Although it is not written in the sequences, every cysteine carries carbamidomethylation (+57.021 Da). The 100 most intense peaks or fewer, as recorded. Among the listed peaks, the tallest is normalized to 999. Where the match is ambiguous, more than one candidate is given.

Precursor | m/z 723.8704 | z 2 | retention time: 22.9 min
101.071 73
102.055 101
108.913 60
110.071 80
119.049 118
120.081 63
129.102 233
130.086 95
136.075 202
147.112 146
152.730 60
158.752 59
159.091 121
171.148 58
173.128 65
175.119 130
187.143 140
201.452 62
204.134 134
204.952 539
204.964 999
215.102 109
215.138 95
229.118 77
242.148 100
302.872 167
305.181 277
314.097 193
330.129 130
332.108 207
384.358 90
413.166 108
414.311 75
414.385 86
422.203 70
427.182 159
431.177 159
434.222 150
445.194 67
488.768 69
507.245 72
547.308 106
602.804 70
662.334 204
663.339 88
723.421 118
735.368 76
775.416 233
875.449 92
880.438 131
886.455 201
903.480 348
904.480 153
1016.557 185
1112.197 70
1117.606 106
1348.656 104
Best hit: VN(+0.98)DTIQIDLETGK
Chance of being right: 98%
Molecular formula: C61H103N15O25
Theoretical neutral mass: 1445.7250 Da
Precursor error: +0.9 ppm
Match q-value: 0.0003
Protein: Small ribosomal subunit protein eS4 (Rps4x, P62702)
Residues: 156-168
Measured neutral mass: 1445.726 Da
Residues the ladder does not order: V1-N2
Interpreted peaks: 101.07 (Q immonium) | 102.06 (E immonium) | 129.10 (y(1)-H2O+) | 130.09 (y(1)-NH3+) | 147.11 (y(1)+) | 204.13 (y(2)+) | 215.10 (b(2)+) | 305.18 (y(3)+) | 314.10 (N(+0.98)DT-H2O internal) | 330.13 (b(3)+) | 332.11 (N(+0.98)DT internal) | 413.17 (b(4)-H2O+) | 431.18 (b(4)+) | 434.22 (y(4)+) | 445.19 (N(+0.98)DTI internal) | 547.31 (y(5)+) | 662.33 (y(6)+) | 663.34 (y(6)+ isotope) | 775.42 (y(7)+) | 886.46 (y(8)-NH3+) | 903.48 (y(8)+) | 904.48 (y(8)+ isotope) | 1016.56 (y(9)+) | 1117.61 (y(10)+)

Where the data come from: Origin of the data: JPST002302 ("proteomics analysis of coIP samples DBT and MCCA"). Taxon: Mus musculus. Sample details: genotype: wild type; treatment: IgG control pull-down. Digested with trypsin. Peptides were fragmented with HCD and the spectra were recorded on Q Exactive.